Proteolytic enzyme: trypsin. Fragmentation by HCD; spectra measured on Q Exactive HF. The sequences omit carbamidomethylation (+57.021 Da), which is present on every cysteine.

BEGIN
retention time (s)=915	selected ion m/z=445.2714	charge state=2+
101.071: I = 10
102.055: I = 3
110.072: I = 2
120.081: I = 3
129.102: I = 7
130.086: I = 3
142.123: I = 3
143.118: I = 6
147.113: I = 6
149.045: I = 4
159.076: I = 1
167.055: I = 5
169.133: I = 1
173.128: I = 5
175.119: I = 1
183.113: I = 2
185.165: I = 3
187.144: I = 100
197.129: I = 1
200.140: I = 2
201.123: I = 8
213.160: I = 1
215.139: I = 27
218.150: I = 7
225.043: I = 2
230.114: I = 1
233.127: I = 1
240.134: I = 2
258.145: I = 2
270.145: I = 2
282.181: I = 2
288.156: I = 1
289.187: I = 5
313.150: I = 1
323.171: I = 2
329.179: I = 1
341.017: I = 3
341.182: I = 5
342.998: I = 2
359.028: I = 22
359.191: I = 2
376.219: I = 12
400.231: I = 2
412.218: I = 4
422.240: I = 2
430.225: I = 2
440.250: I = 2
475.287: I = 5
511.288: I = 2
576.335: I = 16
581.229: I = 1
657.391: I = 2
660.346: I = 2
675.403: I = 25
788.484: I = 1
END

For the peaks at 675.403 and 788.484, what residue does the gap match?
For a gap of 113.081, the match is leucine or isoleucine (L/I), with residue mass 113.084.

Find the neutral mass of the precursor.
888.528 Da, from (m/z − 1.00728) × 2.

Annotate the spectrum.
129.102 = y(1)-H2O; 130.086 = y(1)-NH3; 147.113 = y(1); 173.128 = IS-CO internal; 183.113 = IS-H2O internal; 187.144 = a(2); 197.129 = b(2)-H2O; 201.123 = IS internal; 215.139 = b(2); 329.179 = NTL internal; 475.287 = y(4); 511.288 = b(5)-H2O; 657.391 = y(6)-H2O; 675.403 = y(6); 788.484 = y(7)

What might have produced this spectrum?
TLISNTLK (90%)

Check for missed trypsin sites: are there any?
No missed sites.

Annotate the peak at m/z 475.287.
The ion observed at m/z 475.287 is y(4). It represents the last 4 residues (NTLK), charge 1+.